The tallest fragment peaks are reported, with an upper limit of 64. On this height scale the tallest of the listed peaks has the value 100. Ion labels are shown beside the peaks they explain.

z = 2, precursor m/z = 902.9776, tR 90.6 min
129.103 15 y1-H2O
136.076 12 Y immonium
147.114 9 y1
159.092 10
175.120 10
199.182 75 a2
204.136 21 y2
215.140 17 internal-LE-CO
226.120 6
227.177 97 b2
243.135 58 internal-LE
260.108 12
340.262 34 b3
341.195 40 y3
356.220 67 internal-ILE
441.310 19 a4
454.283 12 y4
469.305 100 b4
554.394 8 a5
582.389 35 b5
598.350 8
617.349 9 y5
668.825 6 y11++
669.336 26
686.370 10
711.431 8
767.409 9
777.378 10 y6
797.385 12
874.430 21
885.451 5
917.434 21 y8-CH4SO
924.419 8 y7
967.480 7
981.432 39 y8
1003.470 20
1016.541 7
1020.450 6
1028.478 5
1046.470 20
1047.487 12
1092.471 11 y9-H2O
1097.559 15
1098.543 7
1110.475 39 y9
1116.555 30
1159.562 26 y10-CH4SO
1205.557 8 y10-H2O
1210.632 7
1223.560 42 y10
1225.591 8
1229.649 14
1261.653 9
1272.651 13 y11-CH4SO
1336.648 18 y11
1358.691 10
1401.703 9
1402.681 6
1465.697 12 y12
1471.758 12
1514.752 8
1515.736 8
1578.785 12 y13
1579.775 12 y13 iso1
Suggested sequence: IILEIIEGM[Oxidation]C[Carbamidomethyl]YLHGK
P(correct): 99%
Modified residues: oxidation on M9 and carbamidomethylation on C10
Formula: C81H133N19O23S2
Error: +7.9 ppm
Share of listed intensity explained: 72%
Cleavages seen: 13 of 14
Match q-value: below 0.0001
Organism: Homo sapiens

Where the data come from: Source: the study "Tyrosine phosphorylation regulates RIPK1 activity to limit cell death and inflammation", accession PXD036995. This sample is of Homo sapiens origin. Conditions of this sample: strain: HEK293T; material: cells; genotype: overexpression of Flag-tagged human RIPK1; treatment: anti-Flag pull-down of Flag-RIPK1; extract: anti-Flag immunoprecipitate, in-gel tryptic digest. For digestion, trypsin was used. Spectra were acquired by HCD fragmentation; the instrument was Orbitrap Fusion.